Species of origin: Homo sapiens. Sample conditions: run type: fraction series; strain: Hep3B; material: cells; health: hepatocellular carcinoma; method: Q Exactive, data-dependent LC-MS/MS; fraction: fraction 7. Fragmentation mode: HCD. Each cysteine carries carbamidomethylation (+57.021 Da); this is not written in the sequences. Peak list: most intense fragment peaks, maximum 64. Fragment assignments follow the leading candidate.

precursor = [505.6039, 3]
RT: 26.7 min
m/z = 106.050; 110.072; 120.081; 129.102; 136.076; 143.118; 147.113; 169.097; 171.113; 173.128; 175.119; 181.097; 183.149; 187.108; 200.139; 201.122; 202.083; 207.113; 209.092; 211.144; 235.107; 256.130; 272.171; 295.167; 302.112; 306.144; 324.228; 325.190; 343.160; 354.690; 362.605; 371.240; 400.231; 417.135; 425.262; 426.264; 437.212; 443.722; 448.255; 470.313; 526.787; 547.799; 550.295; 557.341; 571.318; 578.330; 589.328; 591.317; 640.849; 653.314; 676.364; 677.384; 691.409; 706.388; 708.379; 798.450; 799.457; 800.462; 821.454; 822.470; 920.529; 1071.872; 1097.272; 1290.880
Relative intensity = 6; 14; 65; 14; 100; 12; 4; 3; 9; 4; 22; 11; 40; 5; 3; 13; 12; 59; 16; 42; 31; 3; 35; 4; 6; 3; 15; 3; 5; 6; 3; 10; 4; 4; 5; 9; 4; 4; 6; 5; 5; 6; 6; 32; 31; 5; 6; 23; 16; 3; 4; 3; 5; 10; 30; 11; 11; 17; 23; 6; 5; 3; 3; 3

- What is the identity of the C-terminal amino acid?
  Arginine, R.

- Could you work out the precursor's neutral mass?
  Computed: 1513.790 Da. Method: (m/z − 1.00728) × 3.

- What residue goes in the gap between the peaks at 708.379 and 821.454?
  Measured gap 113.075 versus residue mass 113.084: a match to leucine or isoleucine (L/I).

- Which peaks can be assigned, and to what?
  175.119 is y1 +R | 272.171 is y2 +P | 571.318 is y5 +GIE | 708.379 is y6 +H | 354.690 is y6++ | 821.454 is y7 +L | 920.529 is y8 +V | 547.799 is y10++ +SS | 591.317 is y11++ +S | 640.849 is y12++ +V | 676.364 is y13++ +A | 235.107 is b2 +YA | 207.113 is a2 | 143.118 is internal-AV-CO | 169.097 is internal-VS-H2O | 171.113 is internal-AV | 187.108 is internal-VS | 437.212 is internal-HGIE | 110.072 is H immonium | 136.076 is Y immonium

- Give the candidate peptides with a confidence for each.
    YAVSSSVLHGIEPR	secure

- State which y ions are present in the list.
  y1, y2, y5, y6, y7, y8, y10, y11, y12 and y13.